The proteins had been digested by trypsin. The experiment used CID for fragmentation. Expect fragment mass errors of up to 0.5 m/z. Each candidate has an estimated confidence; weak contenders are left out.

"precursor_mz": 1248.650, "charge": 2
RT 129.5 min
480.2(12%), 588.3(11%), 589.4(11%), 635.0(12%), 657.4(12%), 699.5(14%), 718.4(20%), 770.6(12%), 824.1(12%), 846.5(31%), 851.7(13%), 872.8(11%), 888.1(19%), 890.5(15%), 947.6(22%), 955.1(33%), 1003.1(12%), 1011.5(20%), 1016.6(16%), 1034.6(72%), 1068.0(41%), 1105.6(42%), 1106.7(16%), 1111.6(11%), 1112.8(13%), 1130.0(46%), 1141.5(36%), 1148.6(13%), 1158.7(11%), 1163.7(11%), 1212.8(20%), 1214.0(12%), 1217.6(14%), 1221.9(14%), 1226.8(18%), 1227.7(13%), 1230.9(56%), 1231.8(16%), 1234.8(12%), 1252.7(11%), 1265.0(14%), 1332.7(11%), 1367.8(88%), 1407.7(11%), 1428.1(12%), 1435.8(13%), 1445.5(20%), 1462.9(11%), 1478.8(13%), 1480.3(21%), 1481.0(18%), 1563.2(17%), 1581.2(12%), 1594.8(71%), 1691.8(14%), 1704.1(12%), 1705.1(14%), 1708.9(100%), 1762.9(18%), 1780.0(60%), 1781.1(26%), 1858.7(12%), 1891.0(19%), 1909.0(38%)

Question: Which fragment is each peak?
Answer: 589.4 is y(5); 718.4 is y(6); 846.5 is y(7); 947.6 is y(8); 1034.6 is y(9); 1105.6 is y(10); 1252.7 is y(11); 1367.8 is y(12); 1594.8 is y(14); 1708.9 is y(15); 1780.0 is y(16); 1909.0 is y(17); 955.1 is y(17) 2+; 1011.5 is y(18) 2+; 1068.0 is y(19) 2+; 1141.5 is y(20) 2+; 588.3 is b(5); 1016.6 is b(9); 1462.9 is b(13); 1691.8 is y(15)-NH3; 1762.9 is y(16)-NH3; 699.5 is b(6)-H2O; 770.6 is b(7)-H2O; 1111.6 is b(10)-H2O; 1112.8 is b(10)-NH3; 1226.8 is b(11)-H2O; 1891.0 is b(17)-NH3 or y(17)-H2O; 1106.7 is y(10) 13C; 1781.1 is y(16) 13C

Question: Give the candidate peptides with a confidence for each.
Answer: TLFLLEANNLDFASTKEELEAK
Posterior probability: 99%

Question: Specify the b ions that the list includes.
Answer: b5, b9 and b13.

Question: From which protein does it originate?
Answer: Uncharacterized protein (NWMN_0115, A0A0H3K6D1), residues 2 to 23.

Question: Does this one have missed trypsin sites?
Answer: 1 found, after K16.

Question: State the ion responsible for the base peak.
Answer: Ion y(15) is the peak at m/z 1708.9: the last 15 residues (NNLDFASTKEELEAK), charge 1+.